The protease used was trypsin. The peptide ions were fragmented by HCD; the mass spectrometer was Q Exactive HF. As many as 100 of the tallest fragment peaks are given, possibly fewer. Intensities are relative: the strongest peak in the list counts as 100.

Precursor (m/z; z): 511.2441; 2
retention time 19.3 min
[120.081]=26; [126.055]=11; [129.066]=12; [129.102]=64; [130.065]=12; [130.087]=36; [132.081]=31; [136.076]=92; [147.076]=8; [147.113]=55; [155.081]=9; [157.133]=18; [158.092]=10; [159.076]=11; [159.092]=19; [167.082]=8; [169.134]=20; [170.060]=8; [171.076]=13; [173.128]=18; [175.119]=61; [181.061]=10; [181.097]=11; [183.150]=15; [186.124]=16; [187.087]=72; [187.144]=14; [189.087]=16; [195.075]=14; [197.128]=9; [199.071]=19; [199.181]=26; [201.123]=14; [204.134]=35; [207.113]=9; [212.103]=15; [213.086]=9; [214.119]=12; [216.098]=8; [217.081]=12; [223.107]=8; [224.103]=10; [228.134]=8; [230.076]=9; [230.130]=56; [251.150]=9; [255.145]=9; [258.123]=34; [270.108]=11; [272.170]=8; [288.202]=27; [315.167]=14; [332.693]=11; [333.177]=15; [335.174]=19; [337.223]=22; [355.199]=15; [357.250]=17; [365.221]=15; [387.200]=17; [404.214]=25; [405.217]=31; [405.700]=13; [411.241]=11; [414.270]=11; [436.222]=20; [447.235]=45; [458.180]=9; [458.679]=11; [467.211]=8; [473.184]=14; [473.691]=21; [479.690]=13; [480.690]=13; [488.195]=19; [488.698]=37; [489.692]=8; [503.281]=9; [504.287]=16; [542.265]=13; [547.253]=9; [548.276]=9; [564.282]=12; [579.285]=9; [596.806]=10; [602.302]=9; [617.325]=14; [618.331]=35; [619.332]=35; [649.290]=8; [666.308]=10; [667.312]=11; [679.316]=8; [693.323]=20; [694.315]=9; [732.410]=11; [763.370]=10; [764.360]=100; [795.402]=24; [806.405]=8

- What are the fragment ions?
  764.360 [y7], 129.102 [y1-H2O], 230.130 [a2], 147.113 [y1], 130.087 [y1-NH3], 258.123 [b2], 436.222 [y4], 693.323 [y6], 335.174 [y3], 159.092 [immonium W], 564.282 [y5], 547.253 [y5-NH3], 467.211 [y8-NH3^2]

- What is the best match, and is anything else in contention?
  AWAEQTGMK
Chance of being right: 0.98

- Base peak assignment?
  The ion at m/z 764.360 is y7, corresponding to the last 7 residues (AEQTGMK), charge 1+.

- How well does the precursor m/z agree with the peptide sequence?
  Computed m/z 511.2422, giving +3.7 ppm error.

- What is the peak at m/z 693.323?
  m/z 693.323 = y6; the last 6 residues (EQTGMK), charge 1+.